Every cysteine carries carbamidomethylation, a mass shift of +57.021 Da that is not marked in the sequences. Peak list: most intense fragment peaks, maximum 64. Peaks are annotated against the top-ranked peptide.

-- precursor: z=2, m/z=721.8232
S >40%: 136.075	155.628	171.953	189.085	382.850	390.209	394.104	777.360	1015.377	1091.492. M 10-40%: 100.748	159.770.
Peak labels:
  390.21 y3
  1091.49 y9
  189.09 b2
  136.08 imm Y
Possible identities: {"TSYDETQDISQR": "very likely, 90%"}
Mods: none; Formula: C58H91N17O26; Matched intensity: 39%; Protein's organism: Paramecium tetraurelia

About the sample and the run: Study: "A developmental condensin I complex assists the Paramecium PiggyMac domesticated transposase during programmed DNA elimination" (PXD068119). Taxon: Paramecium tetraurelia. The protein sample was treated with trypsin for digestion. Mass spectrometer used: timsTOF Pro 2.